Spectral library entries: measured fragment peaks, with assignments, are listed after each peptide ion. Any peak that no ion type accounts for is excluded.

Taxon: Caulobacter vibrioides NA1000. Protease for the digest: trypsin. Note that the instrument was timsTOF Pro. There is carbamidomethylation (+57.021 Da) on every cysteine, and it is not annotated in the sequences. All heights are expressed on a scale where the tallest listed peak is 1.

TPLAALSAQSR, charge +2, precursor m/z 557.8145
216.098   0.079 = int QS
312.195   0.257 = b3+
343.201   0.098 = int AALS
383.229   0.091 = b4+
454.262   0.156 = b5+
507.289   0.235 = y10++
548.277   0.313 = y5+
548.815   0.075 = precursor-H2O++
732.402   0.693 = y7+
786.409   0.078 = y8-NH3+
803.440   1.000 = y8+
916.533   0.275 = y9+
Assignment confidence: very strong

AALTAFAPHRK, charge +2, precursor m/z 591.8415
256.165   0.131 = b3+
303.215   0.172 = y2+
339.204   0.200 = b4-H2O+
357.210   0.250 = b4+
378.220   0.131 = y6++
422.266   0.156 = y3-H2O+
428.252   0.121 = b5+
464.263   0.190 = y8++
537.325   0.780 = y4+
547.314   0.137 = y10-H2O++
582.838   0.172 = precursor-H2O++
608.367   1.000 = y5+
646.356   0.151 = b7+
755.433   0.938 = y6+
826.465   0.992 = y7+
927.519   0.394 = y8+
1040.593   0.135 = y9+
Assignment confidence: very strong